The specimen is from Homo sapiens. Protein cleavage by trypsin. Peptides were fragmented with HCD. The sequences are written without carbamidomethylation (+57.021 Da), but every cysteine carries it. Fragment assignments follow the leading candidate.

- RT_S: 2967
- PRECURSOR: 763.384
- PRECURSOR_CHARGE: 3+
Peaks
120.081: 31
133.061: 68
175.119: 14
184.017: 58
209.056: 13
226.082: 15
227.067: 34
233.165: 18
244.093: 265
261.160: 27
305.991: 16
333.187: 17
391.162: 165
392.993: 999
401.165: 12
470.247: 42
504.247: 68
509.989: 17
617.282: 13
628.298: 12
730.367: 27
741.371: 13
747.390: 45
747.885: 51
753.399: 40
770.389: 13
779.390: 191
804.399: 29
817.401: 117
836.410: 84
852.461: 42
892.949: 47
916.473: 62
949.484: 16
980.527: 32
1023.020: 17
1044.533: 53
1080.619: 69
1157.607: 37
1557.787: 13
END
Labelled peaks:
120.08	F immonium
175.12	y1
226.08	b2-18
227.07	b2-17
233.17	FL-28 internal
244.09	b2
261.16	FL internal
333.19	y3
391.16	b3
401.17	PSSE internal
470.25	y4
504.25	b4
617.28	y5
730.37	y6
747.39	y14-64^2
747.89	y14-64^2+i
753.40	y7-64
770.39	y14-18^2
779.39	y14^2
817.40	y7
836.41	y15^2
892.95	y16^2
916.47	y8
980.53	y9-64
1023.02	y18^2
1044.53	y9
1157.61	y10
1557.79	y14
Call: DQFLLNPSSELQVSLM[Oxidation]HSAR
Conf.: almost certain, 99%
Modifications: oxidation on M16
Calculated mass: 2287.1267 Da
Intensity explained: 53%
Bonds covered: 14 of 19
Species: Homo sapiens
Residues whose order the peaks leave open: D1-Q2, P7-E10, S18-A19